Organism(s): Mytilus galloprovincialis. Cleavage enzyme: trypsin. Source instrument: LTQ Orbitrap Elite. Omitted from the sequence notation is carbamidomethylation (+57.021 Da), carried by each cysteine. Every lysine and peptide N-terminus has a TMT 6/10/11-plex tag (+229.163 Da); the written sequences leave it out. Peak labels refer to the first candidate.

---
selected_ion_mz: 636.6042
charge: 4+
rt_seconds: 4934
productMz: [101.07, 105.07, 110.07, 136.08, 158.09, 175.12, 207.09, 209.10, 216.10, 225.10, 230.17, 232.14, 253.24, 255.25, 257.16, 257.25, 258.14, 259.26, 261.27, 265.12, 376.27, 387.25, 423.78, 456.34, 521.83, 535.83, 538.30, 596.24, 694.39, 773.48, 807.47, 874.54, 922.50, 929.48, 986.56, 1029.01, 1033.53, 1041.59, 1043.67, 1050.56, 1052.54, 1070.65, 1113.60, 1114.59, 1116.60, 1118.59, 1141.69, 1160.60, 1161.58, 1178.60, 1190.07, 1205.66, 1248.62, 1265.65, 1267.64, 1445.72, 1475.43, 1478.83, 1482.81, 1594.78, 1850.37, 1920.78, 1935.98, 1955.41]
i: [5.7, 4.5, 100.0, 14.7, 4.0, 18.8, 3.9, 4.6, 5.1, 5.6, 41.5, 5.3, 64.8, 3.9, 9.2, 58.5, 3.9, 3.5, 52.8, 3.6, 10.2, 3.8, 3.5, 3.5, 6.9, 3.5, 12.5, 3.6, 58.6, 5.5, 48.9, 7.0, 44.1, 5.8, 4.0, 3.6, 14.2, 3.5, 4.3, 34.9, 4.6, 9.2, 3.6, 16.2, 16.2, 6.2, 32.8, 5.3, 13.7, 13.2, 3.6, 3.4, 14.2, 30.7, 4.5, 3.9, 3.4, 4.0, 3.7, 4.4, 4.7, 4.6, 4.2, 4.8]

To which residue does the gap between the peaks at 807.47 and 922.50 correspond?
The match is aspartate (D): gap 115.03, residue mass 115.03.

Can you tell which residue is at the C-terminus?
R = arginine.

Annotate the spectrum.
175.12: y1 +R
538.30: y4 +TYV
694.39: y6 +GV
807.47: y7 +I
922.50: y8 +D
1050.56: y9 +Q
1178.60: y10 +Q
1265.65: y11 +S
773.48: b3 +KAD
387.25: b3^2+
874.54: b4 +T
1070.65: b6 +PV
535.83: b6^2+
1141.69: b7 +A
158.09: y1-17
257.16: y2-17
1033.53: y9-17
1160.60: y10-18
1161.58: y10-17
1248.62: y11-17
207.09: int HS-18
209.10: int AH
216.10: int SQ
225.10: int HS
258.14: int GVT
265.12: int TY
101.07: imm Q
110.07: imm H
136.08: imm Y
230.17: whole tag

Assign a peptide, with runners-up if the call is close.
KADTPVAHSQQDIGVTYVR, probability 0.99

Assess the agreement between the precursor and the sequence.
The error is -1.3 ppm relative to the theoretical m/z of 636.6050.

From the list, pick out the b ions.
b3, b4, b6 and b7.

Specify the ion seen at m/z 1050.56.
m/z 1050.56 represents y9, namely the last 9 residues (QDIGVTYVR), charge 1+.